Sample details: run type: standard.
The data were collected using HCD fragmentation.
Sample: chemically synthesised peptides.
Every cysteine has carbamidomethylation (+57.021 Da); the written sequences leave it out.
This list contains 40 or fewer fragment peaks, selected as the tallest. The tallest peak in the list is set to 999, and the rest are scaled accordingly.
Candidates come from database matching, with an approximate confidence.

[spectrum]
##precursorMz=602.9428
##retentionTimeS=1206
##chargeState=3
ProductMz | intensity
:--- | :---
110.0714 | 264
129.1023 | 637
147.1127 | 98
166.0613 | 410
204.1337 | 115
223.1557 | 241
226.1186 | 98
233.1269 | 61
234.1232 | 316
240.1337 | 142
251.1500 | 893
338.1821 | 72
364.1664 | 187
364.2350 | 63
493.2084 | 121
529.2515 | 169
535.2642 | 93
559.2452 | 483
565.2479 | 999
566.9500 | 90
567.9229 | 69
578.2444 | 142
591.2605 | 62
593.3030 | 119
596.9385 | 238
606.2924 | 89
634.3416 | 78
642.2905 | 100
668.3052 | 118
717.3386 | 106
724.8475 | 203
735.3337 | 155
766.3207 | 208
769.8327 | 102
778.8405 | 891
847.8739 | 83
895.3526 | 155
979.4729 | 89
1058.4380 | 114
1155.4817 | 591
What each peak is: y(1) = 147.1127 | y(2) = 204.1337 | y(3) = 364.1664 | y(4) = 493.2084 | y(5) = 606.2924 | y(6) = 766.3207 | y(8) = 1058.4380 | y(9) = 1155.4817 | y(9) 2+ = 578.2444 | y(10) 2+ = 642.2905 | y(13) 2+ = 778.8405 | y(14) 3+ = 565.2479 | b(2) = 251.1500 | b(3) = 338.1821 | y(1)-H2O = 129.1023 | y(13)-H2O 2+ = 769.8327 | a(2) = 223.1557 | parent-H2O 3+ = 596.9385 | imm(H) = 110.0714
Best candidate: IHSGEKPYECIECGK (confident)
Monoisotopic mass: 1805.8077 Da | Matched intensity: 66% | Backbone bonds with an ion: 12 of 14